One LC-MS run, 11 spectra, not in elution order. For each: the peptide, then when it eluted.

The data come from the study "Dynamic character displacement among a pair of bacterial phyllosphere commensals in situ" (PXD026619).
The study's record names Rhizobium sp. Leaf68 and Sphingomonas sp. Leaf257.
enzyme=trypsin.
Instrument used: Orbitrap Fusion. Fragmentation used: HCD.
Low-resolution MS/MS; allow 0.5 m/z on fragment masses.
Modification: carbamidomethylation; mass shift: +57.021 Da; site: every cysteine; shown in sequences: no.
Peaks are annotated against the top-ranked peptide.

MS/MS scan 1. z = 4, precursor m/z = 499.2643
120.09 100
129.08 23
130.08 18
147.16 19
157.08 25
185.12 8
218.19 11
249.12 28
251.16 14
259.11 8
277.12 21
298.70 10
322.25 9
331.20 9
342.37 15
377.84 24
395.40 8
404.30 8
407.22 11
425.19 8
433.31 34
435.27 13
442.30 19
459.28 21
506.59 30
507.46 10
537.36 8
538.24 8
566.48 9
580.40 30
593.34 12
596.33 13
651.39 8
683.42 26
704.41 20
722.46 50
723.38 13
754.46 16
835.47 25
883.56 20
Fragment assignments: Imm-F (120.09); y1 (147.16); a2 (157.08); b2 (185.12); y2 (218.19); y6^2+ (298.70); y3 (331.20); y7^2+ (342.37); y8^2+ (377.84); y12^3+ (425.19); y9-H2O^2+ (433.31); b4 (435.27); y9^2+ or y5-NH3 (442.30); y5 (459.28); y16^3+ (566.48); y11^2+ (580.40); b6 (593.34); y6 (596.33); y7 (683.42); b7-H2O (704.41); b7 (722.46); b7 isotope (723.38); y8 (754.46); b8 (835.47); y9 (883.56)
Peptide: ALLHASELFEEASHGALAK [98%]
RT: 76.0 min

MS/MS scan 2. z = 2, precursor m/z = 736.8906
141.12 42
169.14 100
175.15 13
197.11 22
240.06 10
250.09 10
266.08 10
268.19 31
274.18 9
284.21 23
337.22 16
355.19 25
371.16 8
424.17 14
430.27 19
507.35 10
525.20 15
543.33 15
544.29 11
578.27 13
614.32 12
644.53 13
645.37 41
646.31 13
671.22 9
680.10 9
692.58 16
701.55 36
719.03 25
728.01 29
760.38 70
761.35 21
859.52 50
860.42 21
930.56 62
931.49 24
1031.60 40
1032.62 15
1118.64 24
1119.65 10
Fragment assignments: a2 (141.12); b2 (169.14); y1 (175.15); a3 (240.06); b3-H2O (250.09); b3 (268.19); y2 (274.18); b4-H2O (337.22); b4 (355.19); b5-H2O (424.17); y4 (430.27); y10-H2O^2+ (507.35); b6 (543.33); b7 (614.32); y6 (645.37); y6 isotope (646.31); y14-H2O^2+ (692.58); y14^2+ (701.55); prec-H2O^2+ (728.01); y7 (760.38); y7 isotope (761.35); y8 (859.52); y8 isotope (860.42); y9 (930.56); y9 isotope (931.49); y10 (1031.60); y10 isotope (1032.62); y11 (1118.64); y11 isotope (1119.65)
Peptide: APVSSTAVDTNGVVR [99%]
RT: 36.7 min

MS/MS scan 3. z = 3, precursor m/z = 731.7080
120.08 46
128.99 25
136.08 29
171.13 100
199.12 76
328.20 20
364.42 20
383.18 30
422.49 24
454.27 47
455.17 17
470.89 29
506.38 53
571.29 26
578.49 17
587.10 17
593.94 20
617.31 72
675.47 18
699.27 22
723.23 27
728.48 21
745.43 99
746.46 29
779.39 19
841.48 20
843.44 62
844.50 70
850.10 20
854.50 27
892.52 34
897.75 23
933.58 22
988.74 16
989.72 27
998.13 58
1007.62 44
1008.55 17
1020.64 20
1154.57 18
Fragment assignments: Imm-F (120.08); Imm-Y (136.08); a2 (171.13); b2 (199.12); b3 (328.20); y3 (383.18); b8^2+ (422.49); y4 (454.27); y4 isotope (455.17); b9^2+ (470.89); b11^2+ (593.94); y5 (617.31); b12^2+ (675.47); y6 (745.43); y6 isotope (746.46); b8 (843.44); y7 (844.50); y14^2+ (854.50); y16^2+ (933.58); y17^2+ (998.13); y8 (1007.62); y8 isotope (1008.55); y9 (1154.57)
Peptide: VVEASKDNPVFYVQYAHAR [99%]
RT: 56.9 min

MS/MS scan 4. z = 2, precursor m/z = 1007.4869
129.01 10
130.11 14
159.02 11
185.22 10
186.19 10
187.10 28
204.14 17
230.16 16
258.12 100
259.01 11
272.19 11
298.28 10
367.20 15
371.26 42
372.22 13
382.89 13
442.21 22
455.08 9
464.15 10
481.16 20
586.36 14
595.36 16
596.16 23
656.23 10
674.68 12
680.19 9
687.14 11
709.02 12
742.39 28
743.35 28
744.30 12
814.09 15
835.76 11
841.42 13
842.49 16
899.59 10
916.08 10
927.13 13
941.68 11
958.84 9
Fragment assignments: y1-NH3 (130.11); Imm-W (159.02); y2-H2O (186.19); y2-NH3 (187.10); y2 (204.14); a2 (230.16); b2 (258.12); y3 (367.20); b3 (371.26); b3 isotope (372.22); b4 (442.21); y4 or b5-H2O (481.16); b6 (586.36); y5 (595.36); y6 (742.39); y7 (841.42)
Peptide: AWIAGSSATNDVVFNNYGK [99%]
RT: 74.1 min

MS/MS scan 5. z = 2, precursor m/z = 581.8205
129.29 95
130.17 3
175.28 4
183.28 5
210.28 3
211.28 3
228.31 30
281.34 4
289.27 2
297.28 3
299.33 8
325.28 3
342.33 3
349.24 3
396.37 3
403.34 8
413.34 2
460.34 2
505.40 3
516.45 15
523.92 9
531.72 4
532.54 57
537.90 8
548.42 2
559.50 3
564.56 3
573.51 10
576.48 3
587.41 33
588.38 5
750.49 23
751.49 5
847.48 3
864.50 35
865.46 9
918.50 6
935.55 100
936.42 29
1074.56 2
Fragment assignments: y1 (175.28); b2-H2O (210.28); b2-NH3 (211.28); b2 (228.31); b3-H2O (281.34); y2 (289.27); b3 (299.33); b4-NH3 (396.37); y3 (403.34); b4 (413.34); y4 (516.45); y9^2+ (532.54); a5 (548.42); b5-NH3 (559.50); b5 (576.48); y5 (587.41); y5 isotope (588.38); y6 (750.49); y6 isotope (751.49); y7-NH3 (847.48); y7 (864.50); y7 isotope (865.46); y8-NH3 (918.50); y8 (935.55); y8 isotope (936.42)
Peptide: VKANYALNNR [99%]
RT: 19.2 min

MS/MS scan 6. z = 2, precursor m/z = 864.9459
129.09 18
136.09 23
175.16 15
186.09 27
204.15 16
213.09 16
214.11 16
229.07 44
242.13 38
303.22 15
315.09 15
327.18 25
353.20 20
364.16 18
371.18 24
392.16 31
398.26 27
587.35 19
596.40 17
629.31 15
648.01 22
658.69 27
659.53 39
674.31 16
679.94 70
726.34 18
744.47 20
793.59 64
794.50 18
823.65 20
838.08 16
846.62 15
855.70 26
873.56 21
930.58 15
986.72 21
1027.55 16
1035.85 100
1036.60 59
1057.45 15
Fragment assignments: y1-H2O (129.09); y2-H2O (186.09); y2 (204.15); a2 (214.11); b2 (242.13); y3 (303.22); b3-H2O (353.20); b3 (371.18); y4-H2O (398.26); y13^2+ (679.94); b7-NH3 (726.34); y7 (744.47); y8 (873.56); y9 (986.72); y10 (1057.45)
Peptide: QLEPGM(ox)AIEAQEIVGK [98%]
RT: 62.5 min

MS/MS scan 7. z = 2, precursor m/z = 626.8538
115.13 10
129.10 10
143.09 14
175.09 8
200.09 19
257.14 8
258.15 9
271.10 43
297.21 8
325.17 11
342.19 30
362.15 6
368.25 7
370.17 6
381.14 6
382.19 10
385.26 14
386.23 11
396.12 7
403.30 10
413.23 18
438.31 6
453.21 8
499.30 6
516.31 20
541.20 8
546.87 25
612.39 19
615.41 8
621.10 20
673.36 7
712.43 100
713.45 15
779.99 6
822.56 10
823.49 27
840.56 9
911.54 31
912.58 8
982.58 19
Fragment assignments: a2 (115.13); y1-H2O (129.10); b2 (143.09); y2-H2O (257.14); y2-NH3 (258.15); b3 (271.10); b4-NH3 (325.17); b4 (342.19); a5 or y3-H2O (385.26); b5-NH3 (396.12); y3 (403.30); b5 (413.23); y4-NH3 (499.30); y4 (516.31); b6 (541.20); y5 (615.41); y6 (712.43); y6 isotope (713.45); y7-NH3 (823.49); y7 (840.56); y8 (911.54); y8 isotope (912.58); y9 (982.58)
Peptide: AAQAAQPVLQQK [99%]
RT: 23.3 min

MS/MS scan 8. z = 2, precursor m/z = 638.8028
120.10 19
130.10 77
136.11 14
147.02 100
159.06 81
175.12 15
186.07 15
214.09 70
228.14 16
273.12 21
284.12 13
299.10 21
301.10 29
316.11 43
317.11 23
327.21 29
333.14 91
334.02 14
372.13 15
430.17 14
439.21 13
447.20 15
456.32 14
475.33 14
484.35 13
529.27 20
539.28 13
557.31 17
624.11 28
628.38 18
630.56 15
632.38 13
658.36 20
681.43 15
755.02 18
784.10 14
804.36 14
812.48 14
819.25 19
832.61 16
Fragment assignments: y1 (147.02); Imm-W (159.06); a2 (186.07); b2 (214.09); y2-NH3 (316.11); b3 (327.21); y2 (333.14); y3-NH3 (430.17); b4-NH3 (439.21); y3 (447.20); b4 (456.32); a5 (529.27); b5-H2O (539.28); b5 (557.31); b6 (628.38); y7-NH3 (804.36); b8-H2O (812.48)
Peptide: VNLETAMANWQ [99%]
RT: 82.9 min

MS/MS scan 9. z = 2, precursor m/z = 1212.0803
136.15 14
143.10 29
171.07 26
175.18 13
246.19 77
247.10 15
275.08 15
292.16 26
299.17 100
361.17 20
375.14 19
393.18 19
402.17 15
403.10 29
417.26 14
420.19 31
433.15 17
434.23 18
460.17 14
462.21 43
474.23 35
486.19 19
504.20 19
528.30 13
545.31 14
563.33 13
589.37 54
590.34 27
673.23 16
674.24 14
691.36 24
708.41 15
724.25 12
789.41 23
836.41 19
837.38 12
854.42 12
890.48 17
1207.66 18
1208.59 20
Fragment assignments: Imm-Y (136.15); a2 (143.10); b2 (171.07); y1 (175.18); y2 (246.19); b3 (299.17); y3 (361.17); a4 (434.23); b4 (462.21); y4 (474.23); y5 (589.37); b5 (590.34); b6 (691.36); y7 (789.41); b7-H2O (836.41); b7 (854.42); y8 (890.48); y11 (1207.66)
Peptide: GIQYQTYGAYAPGYTTVDLDAR [99%]
RT: 74.3 min

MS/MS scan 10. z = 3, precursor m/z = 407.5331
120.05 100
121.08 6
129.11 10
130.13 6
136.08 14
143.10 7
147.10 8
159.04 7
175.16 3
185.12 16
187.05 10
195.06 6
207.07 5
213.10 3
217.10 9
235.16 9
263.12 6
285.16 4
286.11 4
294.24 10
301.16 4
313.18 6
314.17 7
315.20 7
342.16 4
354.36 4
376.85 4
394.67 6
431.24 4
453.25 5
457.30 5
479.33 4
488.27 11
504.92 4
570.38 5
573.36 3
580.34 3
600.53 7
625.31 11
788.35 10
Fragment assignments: Imm-F (120.05); y1-H2O (129.11); Imm-Y (136.08); y1 (147.10); b4^2+ (217.10); a2 (235.16); b2 (263.12); y2 (294.24); y5^2+ (313.18); y6^2+ (394.67); y3 (431.24); y4 (488.27); y5 (625.31); y6 (788.35)
Peptide: FDAVYHGHFK [99%]
RT: 31.6 min

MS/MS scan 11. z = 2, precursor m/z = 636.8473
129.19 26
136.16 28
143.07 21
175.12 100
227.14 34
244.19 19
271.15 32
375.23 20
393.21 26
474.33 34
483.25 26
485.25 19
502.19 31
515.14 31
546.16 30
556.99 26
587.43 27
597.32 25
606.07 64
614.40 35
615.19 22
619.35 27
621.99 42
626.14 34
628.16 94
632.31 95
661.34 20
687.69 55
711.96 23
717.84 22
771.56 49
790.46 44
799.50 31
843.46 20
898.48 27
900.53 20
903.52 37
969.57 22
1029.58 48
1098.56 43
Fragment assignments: y1 (175.12); b2-NH3 (227.14); b2 (244.19); y3 (375.23); y4 (474.33); b4-NH3 (485.25); b4 (502.19); y5 (587.43); prec-H2O^2+ (628.16); y7 (771.56); b7 (799.50); b8 (898.48); y8 (900.53); b9 (969.57); y9 (1029.58); b10 (1098.56)
Peptide: SREEALIVAER [99%]
RT: 35.0 min